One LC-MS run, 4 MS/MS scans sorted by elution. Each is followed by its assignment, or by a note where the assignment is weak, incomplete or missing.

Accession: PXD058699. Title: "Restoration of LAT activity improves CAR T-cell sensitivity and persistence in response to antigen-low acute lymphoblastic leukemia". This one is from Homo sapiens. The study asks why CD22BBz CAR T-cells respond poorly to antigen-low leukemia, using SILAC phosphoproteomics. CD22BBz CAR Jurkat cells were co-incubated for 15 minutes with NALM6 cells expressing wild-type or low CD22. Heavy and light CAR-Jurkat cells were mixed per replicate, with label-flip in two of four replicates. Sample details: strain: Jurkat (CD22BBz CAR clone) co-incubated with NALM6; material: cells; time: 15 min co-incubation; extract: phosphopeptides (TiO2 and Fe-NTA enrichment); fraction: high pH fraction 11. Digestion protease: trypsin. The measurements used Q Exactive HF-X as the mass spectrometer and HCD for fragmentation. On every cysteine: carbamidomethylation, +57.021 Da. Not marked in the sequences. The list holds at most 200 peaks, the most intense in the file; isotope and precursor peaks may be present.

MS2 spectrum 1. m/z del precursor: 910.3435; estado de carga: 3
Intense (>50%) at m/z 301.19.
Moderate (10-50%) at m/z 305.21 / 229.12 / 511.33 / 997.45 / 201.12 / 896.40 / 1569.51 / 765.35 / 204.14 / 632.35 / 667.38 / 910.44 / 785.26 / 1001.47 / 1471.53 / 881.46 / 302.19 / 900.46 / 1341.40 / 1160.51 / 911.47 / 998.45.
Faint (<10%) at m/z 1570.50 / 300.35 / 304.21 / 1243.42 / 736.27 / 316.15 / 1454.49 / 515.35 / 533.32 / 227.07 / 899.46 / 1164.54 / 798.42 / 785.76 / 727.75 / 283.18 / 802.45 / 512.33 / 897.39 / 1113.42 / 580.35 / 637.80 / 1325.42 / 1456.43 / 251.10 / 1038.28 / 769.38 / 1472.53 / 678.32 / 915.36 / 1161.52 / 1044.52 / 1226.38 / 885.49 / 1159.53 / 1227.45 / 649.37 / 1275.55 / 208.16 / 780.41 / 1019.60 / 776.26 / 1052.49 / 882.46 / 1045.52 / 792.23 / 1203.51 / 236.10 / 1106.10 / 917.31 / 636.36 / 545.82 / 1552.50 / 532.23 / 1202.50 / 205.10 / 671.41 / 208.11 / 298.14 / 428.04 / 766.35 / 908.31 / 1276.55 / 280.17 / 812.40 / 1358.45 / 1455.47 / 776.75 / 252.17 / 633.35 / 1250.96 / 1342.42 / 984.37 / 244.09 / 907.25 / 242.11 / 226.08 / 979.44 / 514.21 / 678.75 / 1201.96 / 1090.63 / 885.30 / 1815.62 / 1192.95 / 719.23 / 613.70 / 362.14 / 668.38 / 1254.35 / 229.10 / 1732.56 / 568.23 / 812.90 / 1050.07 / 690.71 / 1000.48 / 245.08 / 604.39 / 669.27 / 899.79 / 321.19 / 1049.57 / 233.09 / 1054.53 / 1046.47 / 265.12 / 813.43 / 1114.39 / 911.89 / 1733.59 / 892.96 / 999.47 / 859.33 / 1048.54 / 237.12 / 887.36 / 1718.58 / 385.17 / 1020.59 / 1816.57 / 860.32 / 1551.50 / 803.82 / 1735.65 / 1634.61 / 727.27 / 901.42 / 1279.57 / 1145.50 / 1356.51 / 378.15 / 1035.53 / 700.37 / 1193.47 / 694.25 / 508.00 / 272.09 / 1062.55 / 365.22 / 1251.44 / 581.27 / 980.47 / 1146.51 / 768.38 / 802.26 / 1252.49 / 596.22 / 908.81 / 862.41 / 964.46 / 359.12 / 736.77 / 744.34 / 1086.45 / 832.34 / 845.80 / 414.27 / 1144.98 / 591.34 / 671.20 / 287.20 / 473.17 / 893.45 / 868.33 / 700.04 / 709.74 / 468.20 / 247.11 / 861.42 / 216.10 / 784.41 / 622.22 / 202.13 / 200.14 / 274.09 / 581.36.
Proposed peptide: LDSSEMDHS[Phospho]ENEDYTMSS[Phospho]PLPGK
Conf.: 0.95
Competing matches: -
Error: +4.7 ppm
Share of listed intensity explained: 52%
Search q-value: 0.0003
Source protein: Sister chromatid cohesion protein PDS5 homolog B (PDS5B, Q9NTI5)
Protein positions: 1174-1196
Peak identities: 204.14: y2 | 301.19: y3 | 414.27: y4 | 511.33: y5 | 678.32: y6 | 765.35: y7 | 896.40: y8 | 997.45: y9 | 1160.51: y10 | 1275.55: y11 | 1250.96: y21++ | 229.12: b2 | 316.15: b3 | 532.23: b5 | 915.36: b8 | 1325.42: b11 | 1454.49: b12 | 727.75: b12++ | 1569.51: b13 | 785.26: b13++ | 1732.56: b14 | 917.31: b15++ | 283.18: y3-H2O | 580.35: y6-H3PO4 | 667.38: y7-H3PO4 | 798.42: y8-H3PO4 | 899.46: y9-H3PO4 | 979.44: y9-H2O | 1062.55: y10-H3PO4 | 1201.96: y21-H3PO4++ | 298.14: b3-H2O | 385.17: b4-H2O | 514.21: b5-H2O | 984.37: b9-H3PO4 | 1113.42: b10-H3PO4 | 1227.45: b11-H3PO4 | 1356.51: b12-H3PO4 | 678.75: b12-H3PO4++ | 719.23: b12-NH3++ | 1471.53: b13-H3PO4 | 1551.50: b13-H2O | 1552.50: b13-NH3 | 736.27: b13-H3PO4++ | 776.26: b13-H2O++ | 776.75: b13-NH3++ | 1634.61: b14-H3PO4 | 1735.65: b15-H3PO4 | 1815.62: b15-H2O | 1816.57: b15-NH3 | 868.33: b15-H3PO4++ | 908.31: b15-H2O++ | 201.12: a2 | 887.36: a8 | 205.10: int(TM-CO) | 216.10: int(EN-CO) | 226.08: int(EN-H2O) | 227.07: int(ED-H2O) | 233.09: int(TM) | 237.12: int(YT-CO) | 244.09: int(EN) | 245.08: int(ED) | 247.11: int(YT-H2O) | 265.12: int(YT) | 359.12: int(NED) | 202.13: a2 isotope | 302.19: y3 isotope | 512.33: y5 isotope | 668.38: y7-H3PO4 isotope | 736.77: b13-H3PO4++ isotope | 766.35: y7 isotope | 785.76: b13++ isotope | 908.81: b15-H2O++ isotope | 998.45: y9 isotope | 1161.52: y10 isotope | 1276.55: y11 isotope | 1472.53: b13-H3PO4 isotope | 1570.50: b13 isotope

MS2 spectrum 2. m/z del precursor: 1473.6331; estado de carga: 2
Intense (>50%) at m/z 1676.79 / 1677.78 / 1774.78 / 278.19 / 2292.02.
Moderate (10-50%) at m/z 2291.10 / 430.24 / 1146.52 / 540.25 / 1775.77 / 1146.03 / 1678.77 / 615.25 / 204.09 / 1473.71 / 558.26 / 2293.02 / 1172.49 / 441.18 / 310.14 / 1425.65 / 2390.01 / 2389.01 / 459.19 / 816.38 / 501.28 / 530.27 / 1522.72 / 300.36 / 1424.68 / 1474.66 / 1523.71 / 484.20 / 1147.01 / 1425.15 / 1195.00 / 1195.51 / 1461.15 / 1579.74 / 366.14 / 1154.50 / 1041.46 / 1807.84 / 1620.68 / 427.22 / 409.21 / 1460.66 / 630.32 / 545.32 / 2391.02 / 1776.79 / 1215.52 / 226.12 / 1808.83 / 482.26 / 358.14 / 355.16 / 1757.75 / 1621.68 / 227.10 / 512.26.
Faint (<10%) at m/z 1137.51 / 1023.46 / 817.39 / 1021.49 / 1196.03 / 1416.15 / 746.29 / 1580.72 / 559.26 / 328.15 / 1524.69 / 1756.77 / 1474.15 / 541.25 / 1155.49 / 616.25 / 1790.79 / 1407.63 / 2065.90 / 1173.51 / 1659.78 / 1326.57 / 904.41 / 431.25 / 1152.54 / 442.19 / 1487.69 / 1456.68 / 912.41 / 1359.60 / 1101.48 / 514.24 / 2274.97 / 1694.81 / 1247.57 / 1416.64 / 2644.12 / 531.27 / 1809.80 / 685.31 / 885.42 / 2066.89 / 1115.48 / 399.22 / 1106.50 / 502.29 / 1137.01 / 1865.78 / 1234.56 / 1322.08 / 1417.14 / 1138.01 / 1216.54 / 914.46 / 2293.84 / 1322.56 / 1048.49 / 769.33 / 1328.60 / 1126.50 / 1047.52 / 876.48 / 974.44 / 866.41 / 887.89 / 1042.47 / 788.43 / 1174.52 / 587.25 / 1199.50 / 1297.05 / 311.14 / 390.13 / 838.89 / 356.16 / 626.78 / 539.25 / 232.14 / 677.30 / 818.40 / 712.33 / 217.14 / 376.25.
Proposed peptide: MPETVPQEEMPGPPLNSES[Phospho]GEEAPTGR
Conf.: 0.90
Competing matches: MPETVPQEEMPGPPLNS[Phospho]ESGEEAPTGR, 0.10
Error: +1.9 ppm
Share of listed intensity explained: 55%
Source protein: DNA-directed RNA polymerase I subunit RPA34 (POLR1G, O15446)
Protein positions: 472-498
Peak identities for the leading candidate: 232.14: y2 | 430.24: y4 | 501.28: y5 | 630.32: y6 | 816.38: y8 | 1620.68: y15 | 1774.78: y17 | 887.89: y17++ | 2389.01: y22 | 1195.00: y22++ | 1359.60: y25++ | 358.14: b3 | 459.19: b4 | 558.26: b5 | 912.41: b8 | 1041.46: b9 | 1172.49: b10 | 1326.57: b12 | 885.42: y9-H3PO4 | 1101.48: y11-H3PO4 | 1215.52: y12-H3PO4 | 1328.60: y13-H3PO4 | 1522.72: y15-H3PO4 | 1579.74: y16-H3PO4 | 1676.79: y17-H3PO4 | 1756.77: y17-H2O | 1757.75: y17-NH3 | 838.89: y17-H3PO4++ | 1807.84: y18-H3PO4 | 904.41: y18-H3PO4++ | 2065.90: y20-H3PO4 | 2274.97: y21-NH3 | 1146.03: y22-H3PO4++ | 441.18: b4-H2O | 540.25: b5-H2O | 1023.46: b9-H2O | 1154.50: b10-H2O | 530.27: a5 | 226.12: int(PQ) | 227.10: int(PE) | 310.14: int(PET-H2O) | 328.15: int(PET) | 355.16: int(PQE) | 390.13: int(EEM) | 427.22: int(PETV) | 484.20: int(PQEE) | 615.25: int(PQEEM) | 311.14: int(PET-H2O) isotope | 431.25: y4 isotope | 442.19: b4-H2O isotope | 502.29: y5 isotope | 531.27: a5 isotope | 541.25: b5-H2O isotope | 559.26: b5 isotope | 616.25: int(PQEEM) isotope | 817.39: y8 isotope | 818.40: y8 2nd isotope | 1042.47: b9 isotope | 1146.52: y22-H3PO4++ isotope | 1621.68: y15 isotope | 1677.78: y17-H3PO4 isotope | 1808.83: y18-H3PO4 isotope | 2066.89: y20-H3PO4 isotope | 2390.01: y22 isotope | 2391.02: y22 2nd isotope

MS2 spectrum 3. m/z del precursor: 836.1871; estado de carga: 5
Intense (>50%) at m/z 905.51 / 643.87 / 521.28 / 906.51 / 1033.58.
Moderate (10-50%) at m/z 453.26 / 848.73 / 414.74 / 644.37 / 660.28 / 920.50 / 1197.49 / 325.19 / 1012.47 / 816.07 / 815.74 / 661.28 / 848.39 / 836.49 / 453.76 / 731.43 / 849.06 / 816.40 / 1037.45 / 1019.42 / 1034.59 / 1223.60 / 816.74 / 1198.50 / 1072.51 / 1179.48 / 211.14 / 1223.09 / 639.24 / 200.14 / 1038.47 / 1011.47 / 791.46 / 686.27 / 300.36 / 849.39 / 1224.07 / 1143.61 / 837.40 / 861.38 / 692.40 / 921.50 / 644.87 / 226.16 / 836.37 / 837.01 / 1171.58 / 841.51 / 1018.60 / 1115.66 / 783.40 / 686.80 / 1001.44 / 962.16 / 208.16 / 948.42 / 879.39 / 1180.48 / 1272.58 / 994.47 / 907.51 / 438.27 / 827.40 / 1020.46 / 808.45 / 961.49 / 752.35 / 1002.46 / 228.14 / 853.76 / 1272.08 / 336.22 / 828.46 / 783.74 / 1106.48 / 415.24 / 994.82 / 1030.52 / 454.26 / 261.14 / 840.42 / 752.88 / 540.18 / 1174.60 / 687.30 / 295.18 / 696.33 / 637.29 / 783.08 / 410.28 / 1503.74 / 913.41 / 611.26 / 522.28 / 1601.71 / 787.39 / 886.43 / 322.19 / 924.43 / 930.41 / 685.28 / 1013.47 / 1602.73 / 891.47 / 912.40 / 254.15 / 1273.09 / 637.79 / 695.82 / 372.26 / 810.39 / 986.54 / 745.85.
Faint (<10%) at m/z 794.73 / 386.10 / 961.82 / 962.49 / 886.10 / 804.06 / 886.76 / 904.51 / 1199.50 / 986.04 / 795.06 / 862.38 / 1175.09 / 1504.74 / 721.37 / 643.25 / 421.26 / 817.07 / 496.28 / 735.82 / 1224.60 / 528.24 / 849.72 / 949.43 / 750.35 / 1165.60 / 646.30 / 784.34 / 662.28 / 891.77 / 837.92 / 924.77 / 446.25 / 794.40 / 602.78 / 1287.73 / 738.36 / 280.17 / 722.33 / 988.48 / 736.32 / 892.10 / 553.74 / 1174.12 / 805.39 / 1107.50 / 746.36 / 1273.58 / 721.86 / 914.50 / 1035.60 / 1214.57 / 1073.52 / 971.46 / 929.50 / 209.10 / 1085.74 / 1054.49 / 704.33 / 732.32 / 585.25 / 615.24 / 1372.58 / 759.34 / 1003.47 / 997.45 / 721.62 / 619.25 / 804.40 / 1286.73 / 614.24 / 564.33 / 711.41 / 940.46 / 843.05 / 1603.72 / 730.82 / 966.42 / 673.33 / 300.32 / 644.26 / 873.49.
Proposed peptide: EGPTDHLESACPLNLPLQNNHTAADM[Oxidation]YLS[Phospho]PVRS[Phospho]PKK
Conf.: 0.60
Competing matches: EGPTDHLESACPLNLPLQNNHT[Phospho]AADM[Oxidation]YLS[Phospho]PVRSPKK, 0.10; EGPTDHLESACPLNLPLQNNHT[Phospho]AADM[Oxidation]YLSPVRS[Phospho]PKK, 0.10; EGPTDHLESACPLNLPLQNNHTAADM[Oxidation]Y[Phospho]LSPVRS[Phospho]PKK, 0.05
Source protein: Retinoblastoma-associated protein (RB1, P06400)
Protein positions: 580-615
Peak identities for the leading candidate: 372.26: y3 | 891.47: y7 | 446.25: y7++ | 1171.58: y9 | 1272.08: y21++ | 848.39: y21+++ | 886.10: y22+++ | 750.35: b7 | 879.39: b8 | 966.42: b9 | 1037.45: b10 | 1197.49: b11 | 948.42: b26+++ | 873.49: y7-H2O | 1214.57: y20-H2O++ | 1223.09: y21-H3PO4++ | 619.25: b6-H2O | 732.32: b7-H2O | 861.38: b8-H2O | 1179.48: b11-H2O | 752.35: b14-H2O++ | 848.73: y21+++ isotope | 849.06: y21+++ 2nd isotope | 849.39: y21+++ 3rd isotope | 862.38: b8-H2O isotope | 886.43: y22+++ isotope | 886.76: y22+++ 2nd isotope | 1180.48: b11-H2O isotope | 1198.50: b11 isotope | 1199.50: b11 2nd isotope | 1223.60: y21-H3PO4++ isotope | 1272.58: y21++ isotope

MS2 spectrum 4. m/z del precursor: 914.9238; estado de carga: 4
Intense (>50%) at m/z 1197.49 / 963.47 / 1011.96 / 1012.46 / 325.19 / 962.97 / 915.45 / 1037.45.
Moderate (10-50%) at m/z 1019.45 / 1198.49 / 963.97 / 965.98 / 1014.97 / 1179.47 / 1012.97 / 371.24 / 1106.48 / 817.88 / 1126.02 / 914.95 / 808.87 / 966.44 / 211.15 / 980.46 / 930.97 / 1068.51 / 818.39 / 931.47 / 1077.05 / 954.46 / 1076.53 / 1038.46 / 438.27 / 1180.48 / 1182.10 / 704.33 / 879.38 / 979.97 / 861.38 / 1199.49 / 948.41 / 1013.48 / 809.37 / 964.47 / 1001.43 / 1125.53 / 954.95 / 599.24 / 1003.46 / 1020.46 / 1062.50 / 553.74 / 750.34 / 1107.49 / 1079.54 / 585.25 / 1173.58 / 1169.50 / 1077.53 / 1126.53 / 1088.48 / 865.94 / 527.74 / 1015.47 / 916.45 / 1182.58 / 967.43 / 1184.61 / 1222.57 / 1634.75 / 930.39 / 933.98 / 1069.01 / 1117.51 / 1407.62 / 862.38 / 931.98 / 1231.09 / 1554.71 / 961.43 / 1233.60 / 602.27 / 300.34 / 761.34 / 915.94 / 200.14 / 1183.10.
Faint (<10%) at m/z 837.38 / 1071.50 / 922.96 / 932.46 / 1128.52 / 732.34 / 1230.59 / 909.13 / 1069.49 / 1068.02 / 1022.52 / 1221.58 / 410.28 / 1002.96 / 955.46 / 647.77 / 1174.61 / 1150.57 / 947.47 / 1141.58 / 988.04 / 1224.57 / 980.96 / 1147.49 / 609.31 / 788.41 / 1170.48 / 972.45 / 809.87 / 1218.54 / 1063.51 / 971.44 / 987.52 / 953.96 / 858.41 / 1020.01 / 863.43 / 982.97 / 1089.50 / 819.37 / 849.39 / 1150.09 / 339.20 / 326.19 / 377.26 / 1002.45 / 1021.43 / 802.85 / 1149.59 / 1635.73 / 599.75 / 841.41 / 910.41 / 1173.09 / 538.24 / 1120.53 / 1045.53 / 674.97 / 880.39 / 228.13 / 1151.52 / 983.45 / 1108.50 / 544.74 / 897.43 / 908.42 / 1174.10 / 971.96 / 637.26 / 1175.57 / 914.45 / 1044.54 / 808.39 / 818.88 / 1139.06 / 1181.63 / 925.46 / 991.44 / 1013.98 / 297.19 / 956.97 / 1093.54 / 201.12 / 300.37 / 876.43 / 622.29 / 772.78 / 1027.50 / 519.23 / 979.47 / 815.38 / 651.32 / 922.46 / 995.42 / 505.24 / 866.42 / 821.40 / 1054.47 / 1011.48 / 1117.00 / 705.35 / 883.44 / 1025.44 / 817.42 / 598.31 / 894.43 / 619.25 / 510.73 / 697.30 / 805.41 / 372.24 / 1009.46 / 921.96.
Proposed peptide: EGPTDHLESACPLNLPLQNNHTAADM[Oxidation]YLS[Phospho]PVR
Conf.: 0.99
Competing matches: -
Error: +6.1 ppm
Share of listed intensity explained: 53%
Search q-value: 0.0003
Source protein: Retinoblastoma-associated protein (RB1, P06400)
Protein positions: 580-611
Peak identities: 371.24: y3 | 538.24: y4 | 651.32: y5 | 961.43: y7 | 1147.49: y9 | 1218.54: y10 | 1011.96: y17++ | 674.97: y17+++ | 1068.51: y18++ | 1125.53: y19++ | 1230.59: y21++ | 637.26: b6 | 750.34: b7 | 879.38: b8 | 1037.45: b10 | 519.23: b10++ | 1197.49: b11 | 599.24: b11++ | 647.77: b12++ | 1407.62: b13 | 704.33: b13++ | 761.34: b14++ | 1634.75: b15 | 817.88: b15++ | 866.42: b16++ | 922.96: b17++ | 837.38: b23+++ | 863.43: y7-H3PO4 | 1120.53: y10-H3PO4 | 1221.58: y11-H3PO4 | 962.97: y17-H3PO4++ | 979.97: y17-CH4SO++ | 1003.46: y17-NH3++ | 1076.53: y19-H3PO4++ | 1117.00: y19-NH3++ | 619.25: b6-H2O | 732.34: b7-H2O | 861.38: b8-H2O | 948.41: b9-H2O | 1019.45: b10-H2O | 1179.47: b11-H2O | 808.87: b15-H2O++ | 1009.46: a10 | 910.41: precursor-H2O++++ | 200.14: int(LN-CO) | 211.15: int(PL) | 228.13: int(LN) | 325.19: int(PLN) | 339.20: int(PLQ) | 438.27: int(PLNL) | 326.19: int(PLN) isotope | 599.75: b11++ isotope | 809.37: b15-H2O++ isotope | 809.87: b15-H2O++ 2nd isotope | 818.39: b15++ isotope | 818.88: b15++ 2nd isotope | 862.38: b8-H2O isotope | 880.39: b8 isotope | 963.47: y17-H3PO4++ isotope | 963.97: y17-H3PO4++ 2nd isotope | 964.47: y17-H3PO4++ 3rd isotope | 980.46: y17-CH4SO++ isotope | 980.96: y17-CH4SO++ 2nd isotope | 1012.46: y17++ isotope | 1012.97: y17++ 2nd isotope | 1020.46: b10-H2O isotope | 1038.46: b10 isotope | 1069.01: y18++ isotope | 1117.51: y19-NH3++ isotope | 1180.48: b11-H2O isotope | 1198.49: b11 isotope | 1199.49: b11 2nd isotope | 1231.09: y21++ isotope